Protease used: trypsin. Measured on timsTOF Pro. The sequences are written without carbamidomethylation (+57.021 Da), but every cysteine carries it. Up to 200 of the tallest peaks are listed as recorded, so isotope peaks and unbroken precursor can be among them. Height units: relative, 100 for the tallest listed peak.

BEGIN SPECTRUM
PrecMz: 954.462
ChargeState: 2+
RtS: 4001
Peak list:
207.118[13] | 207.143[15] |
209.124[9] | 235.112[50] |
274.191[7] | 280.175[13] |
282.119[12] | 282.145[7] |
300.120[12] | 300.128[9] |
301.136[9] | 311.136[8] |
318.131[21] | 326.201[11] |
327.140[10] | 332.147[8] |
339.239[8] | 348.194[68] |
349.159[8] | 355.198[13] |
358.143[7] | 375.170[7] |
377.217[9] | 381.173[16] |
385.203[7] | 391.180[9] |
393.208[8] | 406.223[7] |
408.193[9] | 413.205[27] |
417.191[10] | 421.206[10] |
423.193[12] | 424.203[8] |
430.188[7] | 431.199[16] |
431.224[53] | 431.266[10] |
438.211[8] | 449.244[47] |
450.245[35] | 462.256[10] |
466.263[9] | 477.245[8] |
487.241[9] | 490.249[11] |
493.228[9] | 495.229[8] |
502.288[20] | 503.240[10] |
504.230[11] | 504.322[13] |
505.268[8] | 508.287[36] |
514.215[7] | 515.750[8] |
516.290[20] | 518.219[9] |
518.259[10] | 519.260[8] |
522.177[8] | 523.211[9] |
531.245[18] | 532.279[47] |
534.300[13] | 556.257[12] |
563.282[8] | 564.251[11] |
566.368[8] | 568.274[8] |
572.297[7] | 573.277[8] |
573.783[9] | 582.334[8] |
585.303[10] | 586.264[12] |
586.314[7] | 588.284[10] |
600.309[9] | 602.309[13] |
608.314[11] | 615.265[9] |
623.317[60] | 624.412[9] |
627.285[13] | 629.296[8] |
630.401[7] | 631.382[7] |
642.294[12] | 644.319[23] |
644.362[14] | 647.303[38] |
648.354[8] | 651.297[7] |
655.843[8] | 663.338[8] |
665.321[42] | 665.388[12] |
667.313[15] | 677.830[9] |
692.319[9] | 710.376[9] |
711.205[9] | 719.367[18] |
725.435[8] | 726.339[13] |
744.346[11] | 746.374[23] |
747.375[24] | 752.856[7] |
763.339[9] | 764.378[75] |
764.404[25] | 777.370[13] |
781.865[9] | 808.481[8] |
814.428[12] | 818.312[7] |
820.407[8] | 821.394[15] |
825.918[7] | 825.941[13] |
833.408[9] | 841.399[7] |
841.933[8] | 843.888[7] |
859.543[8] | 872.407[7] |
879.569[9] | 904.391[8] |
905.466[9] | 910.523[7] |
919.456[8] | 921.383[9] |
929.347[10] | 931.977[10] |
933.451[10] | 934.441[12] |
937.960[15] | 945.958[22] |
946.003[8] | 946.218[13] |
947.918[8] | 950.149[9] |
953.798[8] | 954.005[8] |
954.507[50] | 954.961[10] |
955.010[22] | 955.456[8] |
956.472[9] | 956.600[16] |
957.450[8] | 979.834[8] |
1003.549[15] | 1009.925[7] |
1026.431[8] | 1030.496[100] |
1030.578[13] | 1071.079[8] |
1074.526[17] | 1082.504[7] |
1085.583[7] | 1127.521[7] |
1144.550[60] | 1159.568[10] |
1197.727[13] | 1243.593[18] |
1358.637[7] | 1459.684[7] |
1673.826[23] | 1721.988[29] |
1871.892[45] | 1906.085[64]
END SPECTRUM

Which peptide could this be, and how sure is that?
SFITTDVNPFYDSFVR
Est. probability: 99%

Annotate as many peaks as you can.
| m/z | ion |
|---|---|
| 207.12 | a2 |
| 235.11 | b2 |
| 274.19 | y2 |
| 300.12 | int(TTD-H2O) |
| 318.13 | int(TTD) |
| 348.19 | b3 |
| 408.19 | int(PFY) |
| 431.22 | b4-H2O |
| 449.24 | b4 |
| 508.29 | y4 |
| 515.75 | y8++ |
| 532.28 | b5-H2O |
| 564.25 | y9-NH3++ |
| 623.32 | y5 |
| 647.30 | b6-H2O |
| 665.32 | b6 |
| 746.37 | b7-H2O |
| 764.38 | b7 |
| 933.45 | y7 |
| 945.96 | prec-NH3++ |
| 1030.50 | y8 |
| 1127.52 | y9-NH3 |
| 1144.55 | y9 |
| 1243.59 | y10 |
| 1358.64 | y11 |
| 1459.68 | y12 |
| 1673.83 | y14 |

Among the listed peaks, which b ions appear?
b2, b3, b4, b6 and b7.

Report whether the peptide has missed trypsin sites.
Count: 0.